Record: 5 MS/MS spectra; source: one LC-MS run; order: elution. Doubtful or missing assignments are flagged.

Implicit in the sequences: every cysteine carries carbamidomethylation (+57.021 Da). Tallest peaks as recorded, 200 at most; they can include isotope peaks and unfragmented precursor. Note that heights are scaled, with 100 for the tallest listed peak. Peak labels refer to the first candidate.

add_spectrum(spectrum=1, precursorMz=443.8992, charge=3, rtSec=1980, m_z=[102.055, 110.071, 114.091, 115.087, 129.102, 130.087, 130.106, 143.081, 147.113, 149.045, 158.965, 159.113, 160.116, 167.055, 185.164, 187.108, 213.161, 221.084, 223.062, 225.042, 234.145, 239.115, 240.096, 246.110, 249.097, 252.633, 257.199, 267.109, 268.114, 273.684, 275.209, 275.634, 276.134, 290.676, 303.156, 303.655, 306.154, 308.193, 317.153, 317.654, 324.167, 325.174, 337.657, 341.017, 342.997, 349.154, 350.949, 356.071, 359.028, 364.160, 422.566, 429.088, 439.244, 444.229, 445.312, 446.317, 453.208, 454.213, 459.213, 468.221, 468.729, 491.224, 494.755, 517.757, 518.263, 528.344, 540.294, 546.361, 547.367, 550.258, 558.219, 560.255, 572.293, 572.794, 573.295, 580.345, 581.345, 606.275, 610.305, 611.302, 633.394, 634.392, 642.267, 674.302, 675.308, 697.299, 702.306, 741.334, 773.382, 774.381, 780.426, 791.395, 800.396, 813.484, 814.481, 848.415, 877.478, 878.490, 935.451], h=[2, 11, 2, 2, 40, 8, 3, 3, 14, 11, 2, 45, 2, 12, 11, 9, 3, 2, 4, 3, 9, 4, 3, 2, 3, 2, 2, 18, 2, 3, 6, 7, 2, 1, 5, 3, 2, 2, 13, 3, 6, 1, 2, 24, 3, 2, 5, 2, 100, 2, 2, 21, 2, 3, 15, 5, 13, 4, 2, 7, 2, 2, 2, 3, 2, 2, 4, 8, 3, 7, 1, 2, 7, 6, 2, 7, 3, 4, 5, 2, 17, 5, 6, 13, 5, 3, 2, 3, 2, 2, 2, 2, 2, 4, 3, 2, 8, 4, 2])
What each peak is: none
Call: unidentified
Precursor neutral mass: 1328.676 Da

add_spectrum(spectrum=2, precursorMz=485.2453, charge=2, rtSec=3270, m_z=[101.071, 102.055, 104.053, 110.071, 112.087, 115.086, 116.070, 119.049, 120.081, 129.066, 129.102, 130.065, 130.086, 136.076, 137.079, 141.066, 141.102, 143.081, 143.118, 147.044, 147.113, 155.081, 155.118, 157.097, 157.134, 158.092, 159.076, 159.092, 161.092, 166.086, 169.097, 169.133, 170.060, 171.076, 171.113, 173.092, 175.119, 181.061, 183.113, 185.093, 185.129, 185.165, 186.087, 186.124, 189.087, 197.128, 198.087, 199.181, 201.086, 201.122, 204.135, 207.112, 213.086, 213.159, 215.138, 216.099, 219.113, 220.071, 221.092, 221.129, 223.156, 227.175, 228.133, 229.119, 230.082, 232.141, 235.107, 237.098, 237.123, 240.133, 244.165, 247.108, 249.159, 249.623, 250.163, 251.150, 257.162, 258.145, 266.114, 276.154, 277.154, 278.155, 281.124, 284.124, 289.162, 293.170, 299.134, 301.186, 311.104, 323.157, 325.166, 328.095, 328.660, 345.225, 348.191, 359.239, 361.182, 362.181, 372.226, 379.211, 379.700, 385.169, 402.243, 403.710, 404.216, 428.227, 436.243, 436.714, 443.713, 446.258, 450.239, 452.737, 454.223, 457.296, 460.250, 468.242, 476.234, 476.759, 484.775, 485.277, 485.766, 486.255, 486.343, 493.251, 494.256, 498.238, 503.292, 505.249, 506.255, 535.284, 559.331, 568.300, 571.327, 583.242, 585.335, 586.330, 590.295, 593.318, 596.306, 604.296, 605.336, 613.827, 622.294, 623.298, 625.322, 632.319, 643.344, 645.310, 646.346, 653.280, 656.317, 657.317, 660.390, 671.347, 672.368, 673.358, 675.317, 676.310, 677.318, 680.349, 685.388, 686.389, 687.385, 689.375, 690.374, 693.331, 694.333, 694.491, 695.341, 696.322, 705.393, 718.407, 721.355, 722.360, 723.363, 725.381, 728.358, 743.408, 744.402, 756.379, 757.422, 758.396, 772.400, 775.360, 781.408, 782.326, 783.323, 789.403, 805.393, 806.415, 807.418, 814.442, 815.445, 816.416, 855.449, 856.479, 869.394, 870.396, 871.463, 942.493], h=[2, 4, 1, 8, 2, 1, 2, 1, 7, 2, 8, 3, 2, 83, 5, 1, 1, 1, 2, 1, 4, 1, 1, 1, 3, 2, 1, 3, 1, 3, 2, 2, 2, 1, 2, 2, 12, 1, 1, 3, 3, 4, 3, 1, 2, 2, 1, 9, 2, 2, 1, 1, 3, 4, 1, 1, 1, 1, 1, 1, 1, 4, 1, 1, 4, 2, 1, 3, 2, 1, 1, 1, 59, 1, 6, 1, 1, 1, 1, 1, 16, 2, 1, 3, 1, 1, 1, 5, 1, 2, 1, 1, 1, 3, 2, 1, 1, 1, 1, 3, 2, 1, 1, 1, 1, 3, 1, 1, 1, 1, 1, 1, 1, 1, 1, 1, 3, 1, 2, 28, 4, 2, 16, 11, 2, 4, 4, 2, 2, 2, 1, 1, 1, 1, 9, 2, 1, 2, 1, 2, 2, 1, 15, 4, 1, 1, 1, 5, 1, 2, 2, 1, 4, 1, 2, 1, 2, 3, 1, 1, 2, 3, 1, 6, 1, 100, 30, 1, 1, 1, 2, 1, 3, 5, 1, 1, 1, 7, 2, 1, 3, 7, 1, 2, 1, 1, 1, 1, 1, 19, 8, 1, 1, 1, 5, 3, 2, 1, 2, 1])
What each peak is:
175.119,y1
379.211,y3
493.251,y4
622.294,y5
693.331,y6
806.415,y7
403.710,y7²⁺
277.154,b2
348.191,b3
158.092,y1-NH3
675.317,y6-H2O
676.310,y6-NH3
249.159,a2
476.234,parent-H2O²⁺
157.134,LA-CO internal
173.092,AE-CO internal
185.129,LA internal
201.086,AE internal
102.055,Imm-E
112.087,Imm-R-NH3
120.081,Imm-F
136.076,Imm-Y
137.079,Imm-Y 13C
250.163,a2 13C
278.155,b2 13C
494.256,y4 13C
623.298,y5 13C
677.318,y6-NH3 13C
694.333,y6 13C
695.341,y6 13C2
807.418,y7 13C
Call: YLAENGFR, probability 0.90
Modified residues: none
Calculated mass: 968.4716 Da
Mass error: +4.6 ppm
Precursor neutral mass: 968.476 Da

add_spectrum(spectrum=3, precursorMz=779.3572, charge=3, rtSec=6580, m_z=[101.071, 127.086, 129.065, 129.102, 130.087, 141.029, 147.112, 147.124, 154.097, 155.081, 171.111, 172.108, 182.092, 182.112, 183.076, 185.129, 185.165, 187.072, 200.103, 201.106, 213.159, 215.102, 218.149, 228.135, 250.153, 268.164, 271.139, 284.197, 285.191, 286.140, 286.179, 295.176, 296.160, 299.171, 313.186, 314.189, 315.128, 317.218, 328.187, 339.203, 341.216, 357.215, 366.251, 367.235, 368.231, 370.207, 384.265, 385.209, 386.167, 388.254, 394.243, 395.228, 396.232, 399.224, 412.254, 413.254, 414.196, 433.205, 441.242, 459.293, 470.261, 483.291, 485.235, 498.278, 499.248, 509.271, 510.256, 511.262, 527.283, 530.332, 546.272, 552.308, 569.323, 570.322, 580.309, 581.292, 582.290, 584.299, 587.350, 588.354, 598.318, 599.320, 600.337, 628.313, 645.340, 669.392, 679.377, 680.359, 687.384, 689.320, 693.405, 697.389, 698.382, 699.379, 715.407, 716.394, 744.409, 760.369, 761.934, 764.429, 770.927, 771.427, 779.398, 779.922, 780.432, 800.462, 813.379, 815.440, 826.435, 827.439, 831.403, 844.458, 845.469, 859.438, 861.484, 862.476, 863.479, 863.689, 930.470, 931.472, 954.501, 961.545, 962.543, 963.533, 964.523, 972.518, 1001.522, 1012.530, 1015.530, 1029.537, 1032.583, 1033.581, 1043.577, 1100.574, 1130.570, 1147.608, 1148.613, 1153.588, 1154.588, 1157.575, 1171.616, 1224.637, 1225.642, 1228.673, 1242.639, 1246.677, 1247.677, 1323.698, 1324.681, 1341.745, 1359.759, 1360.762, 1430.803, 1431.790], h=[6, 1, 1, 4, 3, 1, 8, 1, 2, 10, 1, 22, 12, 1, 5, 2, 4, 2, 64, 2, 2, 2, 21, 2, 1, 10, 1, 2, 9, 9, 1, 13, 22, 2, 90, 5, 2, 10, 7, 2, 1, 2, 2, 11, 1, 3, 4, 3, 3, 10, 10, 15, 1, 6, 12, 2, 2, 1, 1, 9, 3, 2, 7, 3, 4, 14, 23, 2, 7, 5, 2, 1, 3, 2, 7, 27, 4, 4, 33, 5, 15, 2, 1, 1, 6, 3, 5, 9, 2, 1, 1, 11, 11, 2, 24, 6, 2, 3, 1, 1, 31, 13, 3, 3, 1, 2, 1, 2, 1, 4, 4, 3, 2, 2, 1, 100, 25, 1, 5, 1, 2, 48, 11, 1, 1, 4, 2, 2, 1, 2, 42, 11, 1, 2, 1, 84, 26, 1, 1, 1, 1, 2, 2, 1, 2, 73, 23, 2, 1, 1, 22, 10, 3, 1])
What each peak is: none
Call: unknown
Precursor neutral mass: 2335.050 Da
Some peaks fit a peptide that may have been co-isolated: QAIVDAVFQGAAAVAK (2+, m/z 779.93): y1 147.112, b2 200.103, y2 218.149, b3 313.186, y3 317.218, y4 388.254, b4 412.254, y5 459.293, b5 527.283, y6 530.332, y7 587.350, b6 598.318, b7 697.389, y8 715.407, b8 844.458, y9 862.476, y10 961.545, b9 972.518, b10 1029.537, y11 1032.583, b11 1100.574, y12 1147.608, b12 1171.616, y13 1246.677, y14 1359.759, y15 1430.803

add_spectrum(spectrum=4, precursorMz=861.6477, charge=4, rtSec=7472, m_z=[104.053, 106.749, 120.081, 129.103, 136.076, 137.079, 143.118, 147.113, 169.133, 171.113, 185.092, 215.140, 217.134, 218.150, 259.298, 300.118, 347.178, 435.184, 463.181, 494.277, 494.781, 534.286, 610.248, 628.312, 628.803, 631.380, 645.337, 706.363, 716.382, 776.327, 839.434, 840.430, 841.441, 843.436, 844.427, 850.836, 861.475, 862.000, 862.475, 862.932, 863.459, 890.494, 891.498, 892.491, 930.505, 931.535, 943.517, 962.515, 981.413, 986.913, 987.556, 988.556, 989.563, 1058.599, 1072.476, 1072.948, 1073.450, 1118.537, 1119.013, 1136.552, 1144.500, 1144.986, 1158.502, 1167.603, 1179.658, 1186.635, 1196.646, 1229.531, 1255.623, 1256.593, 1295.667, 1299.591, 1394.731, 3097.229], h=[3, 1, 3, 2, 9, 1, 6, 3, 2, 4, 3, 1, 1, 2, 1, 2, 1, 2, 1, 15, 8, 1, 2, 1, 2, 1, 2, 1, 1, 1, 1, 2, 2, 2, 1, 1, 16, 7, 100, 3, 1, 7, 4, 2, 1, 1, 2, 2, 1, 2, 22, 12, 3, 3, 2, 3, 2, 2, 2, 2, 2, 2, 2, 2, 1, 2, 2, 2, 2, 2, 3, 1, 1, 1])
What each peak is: none
Call: unassigned
Precursor neutral mass: 3442.562 Da

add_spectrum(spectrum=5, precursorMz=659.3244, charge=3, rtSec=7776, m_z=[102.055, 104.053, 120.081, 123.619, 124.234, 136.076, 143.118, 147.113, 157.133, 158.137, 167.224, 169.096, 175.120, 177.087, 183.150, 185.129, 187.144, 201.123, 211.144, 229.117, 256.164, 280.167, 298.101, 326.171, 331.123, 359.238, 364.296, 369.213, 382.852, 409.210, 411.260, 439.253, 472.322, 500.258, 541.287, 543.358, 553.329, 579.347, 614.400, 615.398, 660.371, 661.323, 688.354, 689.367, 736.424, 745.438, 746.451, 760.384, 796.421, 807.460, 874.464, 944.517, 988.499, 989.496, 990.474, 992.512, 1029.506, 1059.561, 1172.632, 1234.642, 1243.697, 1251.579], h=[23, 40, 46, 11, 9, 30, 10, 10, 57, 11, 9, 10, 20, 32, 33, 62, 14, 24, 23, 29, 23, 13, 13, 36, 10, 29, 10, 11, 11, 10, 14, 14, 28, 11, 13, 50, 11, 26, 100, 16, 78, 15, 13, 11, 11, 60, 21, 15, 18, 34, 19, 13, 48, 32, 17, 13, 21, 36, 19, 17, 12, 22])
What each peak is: none
Call: unknown
Precursor neutral mass: 1974.951 Da

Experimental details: Digestion protease: trypsin. Note that the data were acquired on Orbitrap Exploris 480 with HCD fragmentation.